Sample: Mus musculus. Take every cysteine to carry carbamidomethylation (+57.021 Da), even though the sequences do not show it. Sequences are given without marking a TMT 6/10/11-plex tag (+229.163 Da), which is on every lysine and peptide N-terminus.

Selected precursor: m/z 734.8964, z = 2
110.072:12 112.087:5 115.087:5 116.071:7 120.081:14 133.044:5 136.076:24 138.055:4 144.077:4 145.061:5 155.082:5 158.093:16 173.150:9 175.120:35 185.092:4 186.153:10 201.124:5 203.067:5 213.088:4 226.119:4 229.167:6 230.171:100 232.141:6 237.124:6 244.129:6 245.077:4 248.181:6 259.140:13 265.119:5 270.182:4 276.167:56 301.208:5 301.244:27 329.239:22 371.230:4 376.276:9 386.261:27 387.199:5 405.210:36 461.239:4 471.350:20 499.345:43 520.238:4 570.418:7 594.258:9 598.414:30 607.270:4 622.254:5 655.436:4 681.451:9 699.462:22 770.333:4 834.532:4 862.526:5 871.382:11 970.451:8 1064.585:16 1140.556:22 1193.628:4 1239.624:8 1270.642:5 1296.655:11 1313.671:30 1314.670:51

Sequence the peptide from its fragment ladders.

Precursor m/z = 734.8964, charge = 2+, neutral mass = 1467.778 Da.

The y ions, taken from the C-terminus, build up from water plus a proton (19.018):
y1 175.120: +156.102 = R
y2 276.167: +101.047 = T
y3 405.210: +129.043 = E
y4 520.238: +115.028 = possibly D
y5 607.270: +87.032 = S
y6 770.333: +163.063 = Y
y7 871.382: +101.049 = T
y8 970.451: +99.069 = V
y10 1140.556: +170.105 = perhaps A + V, or G + L/I (order unknown)
The whole peptide (MH+) lies 328.23 above the last y ion, matching V with the terminal +229.16

b ions: N-terminus first, starting mass one proton (1.007):
b1 329.239: +328.232 = V with the terminal +229.16
b2 386.261: +57.022 = G
b3 499.345: +113.084 = L/I
b4 598.414: +99.069 = V
b5 699.462: +101.048 = T
b6 862.526: +163.064 = Y
b8 1064.585: +202.059 = perhaps A + M, or D + S (order unknown)
b9 1193.628: +129.043 = E
From the last b ion up to MH+ less water: 257.15 = perhaps R + T (order unknown)

Putting the steps together: VGLVTYS[115.028 Da]ETR. This is not a full sequence. Read L as L or I.

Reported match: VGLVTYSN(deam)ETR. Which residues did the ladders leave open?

115.028 Da is N(deam), whose residues add up to 115.027.
Total: 1467.777 Da calculated, 1467.778 Da from the precursor.

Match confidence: 99%
Peaks accounted for:
112.087: immonium R-NH3
136.076: immonium Y
158.093: y1-NH3
175.120: y1
201.124: int. VT
203.067: int. SN(deam)
230.171: whole tag
237.124: int. TY-CO
245.077: int. N(deam)E
259.140: y2-NH3
265.119: int. TY
270.182: int. GLV
276.167: y2
301.244: a1
329.239: b1
371.230: int. GLVT
386.261: b2
387.199: y3-H2O
405.210: y3
471.350: a3
499.345: b3
520.238: y4
570.418: a4
598.414: b4
607.270: y5
681.451: b5-H2O
699.462: b5
770.333: y6
834.532: a6
862.526: b6
871.382: y7
970.451: y8
1064.585: b8
1140.556: y10
1193.628: b9